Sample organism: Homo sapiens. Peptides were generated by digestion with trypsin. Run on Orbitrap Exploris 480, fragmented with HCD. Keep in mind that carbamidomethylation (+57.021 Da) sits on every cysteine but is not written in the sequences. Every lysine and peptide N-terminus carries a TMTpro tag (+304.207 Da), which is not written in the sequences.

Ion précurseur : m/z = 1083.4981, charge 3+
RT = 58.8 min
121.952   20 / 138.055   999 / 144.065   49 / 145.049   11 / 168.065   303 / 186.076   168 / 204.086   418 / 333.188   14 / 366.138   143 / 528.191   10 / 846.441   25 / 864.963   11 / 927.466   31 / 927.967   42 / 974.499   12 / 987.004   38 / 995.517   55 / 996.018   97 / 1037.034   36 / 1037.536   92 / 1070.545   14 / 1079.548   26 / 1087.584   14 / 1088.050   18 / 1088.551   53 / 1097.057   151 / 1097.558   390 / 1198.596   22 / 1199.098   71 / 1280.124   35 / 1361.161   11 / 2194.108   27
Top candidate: FN(HexNAc3Hex4)SSYLQGTNQITGR with an M+1 precursor 90%
Mods: an N-glycan of composition HexNAc3Hex4 on N2
Molecular formula: C128[13C]7H216N26[15N]2O63
Explained intensity: 87%
Cleavages seen: 4 of 14
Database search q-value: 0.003
Protein's organism: Homo sapiens
Observed mass: 3247.472 Da (M+1 peak)
Identified fragments: 333.188 y3, 846.441 y8, 974.499 y9, 1087.584 y10, 1070.545 y10-NH3, 138.055 ox HexNAc fragment, 144.065 ox HexNAc fragment, 168.065 ox HexNAc-2H2O, 186.076 ox HexNAc-H2O, 204.086 ox HexNAc, 366.138 ox HexHexNAc, 528.191 ox Hex2HexNAc, 995.517 Y0++, 1097.057 Y1++, 1198.596 Y2++, 996.018 Y0++ isotope, 1097.558 Y1++ isotope, 1199.098 Y2++ isotope